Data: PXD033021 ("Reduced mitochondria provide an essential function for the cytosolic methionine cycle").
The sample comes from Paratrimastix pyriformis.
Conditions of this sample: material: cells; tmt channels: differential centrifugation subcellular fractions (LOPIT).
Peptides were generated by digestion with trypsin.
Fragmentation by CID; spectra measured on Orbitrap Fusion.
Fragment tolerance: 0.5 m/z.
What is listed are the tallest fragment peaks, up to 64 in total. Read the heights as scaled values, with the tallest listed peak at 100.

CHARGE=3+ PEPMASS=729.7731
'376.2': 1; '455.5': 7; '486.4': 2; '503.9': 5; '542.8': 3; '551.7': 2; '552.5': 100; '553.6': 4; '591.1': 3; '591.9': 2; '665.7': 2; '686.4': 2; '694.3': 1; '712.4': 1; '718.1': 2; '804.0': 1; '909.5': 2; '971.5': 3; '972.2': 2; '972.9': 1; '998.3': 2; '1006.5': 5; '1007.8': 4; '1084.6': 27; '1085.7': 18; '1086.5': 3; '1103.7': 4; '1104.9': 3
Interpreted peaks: y1 +K[TMT6plex] 376.2, y6 909.5, y6²⁺ 455.5, y7 +P 1006.5, y7²⁺ 503.9, y8 +P 1103.7, y8²⁺ 552.5, b4 686.4, b7 +LGD 971.5, b8 +L 1084.6, b8²⁺ 542.8, b8 13C 1085.7, y8 13C 1104.9
Sequence: [TMT6plex]-LITELGDLPPPPPLEK[TMT6plex]
Chance of being right: 90%
Theoretical neutral mass: 2186.2968 Da
Explained intensity: 85%
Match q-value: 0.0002
Source protein: Activating signal cointegrator 1 complex subunit 1 (PAPYR_4203, A0ABQ8UKS3)
Location: 20-35
Protein's organism: Paratrimastix pyriformis
Stretches of unproven order: L1-E4, L5-D7, P11-E15